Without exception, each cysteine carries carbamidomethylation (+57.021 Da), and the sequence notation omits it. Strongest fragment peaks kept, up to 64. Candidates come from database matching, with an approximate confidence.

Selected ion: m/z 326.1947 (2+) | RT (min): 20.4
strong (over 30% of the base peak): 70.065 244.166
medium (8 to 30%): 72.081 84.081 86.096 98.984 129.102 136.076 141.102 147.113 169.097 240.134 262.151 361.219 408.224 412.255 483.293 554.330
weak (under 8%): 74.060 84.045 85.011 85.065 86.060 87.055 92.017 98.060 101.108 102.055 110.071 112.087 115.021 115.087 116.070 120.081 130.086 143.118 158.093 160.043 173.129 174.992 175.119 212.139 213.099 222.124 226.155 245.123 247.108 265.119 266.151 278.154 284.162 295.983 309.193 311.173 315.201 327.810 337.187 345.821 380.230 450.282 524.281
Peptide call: not identified
Precursor neutral mass: 650.375 Da

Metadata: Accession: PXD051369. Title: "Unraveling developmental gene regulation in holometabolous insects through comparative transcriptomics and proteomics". Sampled organism(s): Bombyx mori. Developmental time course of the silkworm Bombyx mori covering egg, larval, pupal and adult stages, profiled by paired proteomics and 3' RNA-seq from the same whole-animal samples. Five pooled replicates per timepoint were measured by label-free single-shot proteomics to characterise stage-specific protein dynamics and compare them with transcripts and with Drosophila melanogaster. The sample was digested using trypsin. Mass spectrometer Orbitrap Exploris 480, fragmentation HCD.